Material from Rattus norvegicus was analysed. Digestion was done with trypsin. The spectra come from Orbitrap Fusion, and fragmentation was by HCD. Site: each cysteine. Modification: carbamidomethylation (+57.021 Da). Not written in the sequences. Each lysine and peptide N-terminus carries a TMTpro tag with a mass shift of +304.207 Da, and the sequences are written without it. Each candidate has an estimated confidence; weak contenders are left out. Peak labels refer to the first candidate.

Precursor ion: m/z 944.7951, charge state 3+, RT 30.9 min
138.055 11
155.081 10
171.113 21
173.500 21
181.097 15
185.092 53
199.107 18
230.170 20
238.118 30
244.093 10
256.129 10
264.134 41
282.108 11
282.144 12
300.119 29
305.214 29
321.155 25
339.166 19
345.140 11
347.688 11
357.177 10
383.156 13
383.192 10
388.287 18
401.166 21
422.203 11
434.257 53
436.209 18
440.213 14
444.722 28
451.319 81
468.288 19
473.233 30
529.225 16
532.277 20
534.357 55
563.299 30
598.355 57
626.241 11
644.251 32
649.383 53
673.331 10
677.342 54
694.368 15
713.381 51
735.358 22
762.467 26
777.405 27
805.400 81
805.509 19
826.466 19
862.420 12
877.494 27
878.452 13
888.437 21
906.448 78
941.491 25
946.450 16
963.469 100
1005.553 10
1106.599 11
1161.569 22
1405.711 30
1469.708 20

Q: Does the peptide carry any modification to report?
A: Yes, the peptide has oxidation on M19.

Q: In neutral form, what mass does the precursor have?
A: 2831.363 Da, the result of (m/z minus 1.00728) times 3.

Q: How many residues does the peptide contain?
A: It contains 20 residues.

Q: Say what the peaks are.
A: internal-GP 155.081, internal-PT-CO 171.113, internal-PT-H2O 181.097, internal-PS 185.092, internal-PT 199.107, internal-TGP-H2O 238.118, internal-EN 244.093, internal-TGP 256.129, internal-PSD-H2O 282.108, internal-PSD 300.119, whole tag 305.214, internal-DTQ 345.140, internal-QDL 357.177, internal-TPSD 401.166, b1 434.257, y1 451.319, internal-PSDTQ 529.225, y2-CH4SO 534.357, b2 563.299, y2 598.355, internal-PSDTQD 644.251, y3-CH4SO 649.383, b3 677.342, y3 713.381, y10++ 735.358, y4-CH4SO 762.467, a4 777.405, b4 805.400, y4 826.466, y5-CH4SO 877.494, a5 878.452, b5-H2O 888.437, b5 906.448, y5 941.491, b6-NH3 946.450, b6 963.469, y6-CH4SO 1005.553, y7-CH4SO 1106.599, b8 1161.569, y10-CH4SO 1405.711, y10 1469.708

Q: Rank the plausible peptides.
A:
  EENQTGPTTTPSDTQDLDM(ox)K, 0.99

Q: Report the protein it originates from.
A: Paralemmin-1 (Palm, Q920Q0), residues 354 to 373.

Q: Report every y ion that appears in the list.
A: y1, y2, y3, y4, y5 and y10.